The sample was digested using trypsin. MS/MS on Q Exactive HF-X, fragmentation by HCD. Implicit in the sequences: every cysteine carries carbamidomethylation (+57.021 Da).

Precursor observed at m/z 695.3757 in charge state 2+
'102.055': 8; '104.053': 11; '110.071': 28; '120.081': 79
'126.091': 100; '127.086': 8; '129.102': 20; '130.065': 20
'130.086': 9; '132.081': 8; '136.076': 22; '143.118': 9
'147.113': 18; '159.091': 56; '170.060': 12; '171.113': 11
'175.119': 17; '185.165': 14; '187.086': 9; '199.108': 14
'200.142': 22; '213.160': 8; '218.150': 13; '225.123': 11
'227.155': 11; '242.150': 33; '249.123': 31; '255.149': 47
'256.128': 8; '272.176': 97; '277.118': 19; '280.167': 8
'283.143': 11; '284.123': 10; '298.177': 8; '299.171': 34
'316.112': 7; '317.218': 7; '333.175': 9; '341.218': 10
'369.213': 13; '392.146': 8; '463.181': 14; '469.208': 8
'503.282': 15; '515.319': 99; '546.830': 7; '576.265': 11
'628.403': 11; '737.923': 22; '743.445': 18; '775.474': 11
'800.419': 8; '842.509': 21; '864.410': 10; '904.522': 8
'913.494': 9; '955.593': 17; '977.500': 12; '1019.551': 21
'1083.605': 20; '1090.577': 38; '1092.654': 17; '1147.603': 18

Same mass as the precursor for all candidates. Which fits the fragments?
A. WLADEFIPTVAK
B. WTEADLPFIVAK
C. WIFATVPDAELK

Answer: A

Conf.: 99%
Ions assigned: [(515.32, "y5"), (272.18, "a2"), (120.08, "imm. F"), (159.09, "imm. W"), (1090.58, "y10"), (1019.55, "y9"), (129.10, "y1-H2O"), (147.11, "y1"), (463.18, "int ADEF"), (369.21, "int PTVA"), (218.15, "y2"), (775.47, "y7"), (628.40, "y6"), (130.09, "y1-NH3"), (280.17, "int PTV-H2O"), (298.18, "int PTV"), (102.06, "imm. E"), (904.52, "y8"), (392.15, "int DEF"), (317.22, "y3"), (316.11, "int ADE")]